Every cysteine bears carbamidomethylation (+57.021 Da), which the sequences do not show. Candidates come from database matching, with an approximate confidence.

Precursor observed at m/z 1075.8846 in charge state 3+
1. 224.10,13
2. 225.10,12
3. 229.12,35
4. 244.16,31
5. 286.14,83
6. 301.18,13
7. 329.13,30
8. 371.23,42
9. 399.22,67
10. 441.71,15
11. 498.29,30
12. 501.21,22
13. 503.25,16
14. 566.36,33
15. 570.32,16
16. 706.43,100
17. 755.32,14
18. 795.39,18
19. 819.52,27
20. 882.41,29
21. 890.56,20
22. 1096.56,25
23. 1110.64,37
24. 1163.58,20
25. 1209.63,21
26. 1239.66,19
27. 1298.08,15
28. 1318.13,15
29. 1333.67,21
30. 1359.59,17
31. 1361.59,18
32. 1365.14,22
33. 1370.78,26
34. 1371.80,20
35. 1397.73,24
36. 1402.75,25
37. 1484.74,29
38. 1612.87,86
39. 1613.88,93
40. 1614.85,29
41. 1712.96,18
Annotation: b2 (229.12), b3 (286.14), a4 (371.23), b4 (399.22), b5 (498.29), internal PIYE (503.25), y6 (706.43), y7 (819.52), y8 (890.56), y10 (1110.64), y12 (1402.75), y14 (1612.87), y14 iso1 (1613.88)
Suggested sequence: [Delta:H(2)C(2)]-TTGIVM[Oxidation]DSGDGVTHTVPIYEGYALPHAILR (35%) or something unlisted (65%)
Precursor neutral mass: 3224.632 Da

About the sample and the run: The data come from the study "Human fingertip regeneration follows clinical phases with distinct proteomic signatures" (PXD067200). The sample is from Homo sapiens. Conditions of this sample: material: wound fluid; clinical group: fingertip amputation wound; treatment: silicone finger cap. Digestion: trypsin. Data acquired on Q Exactive HF.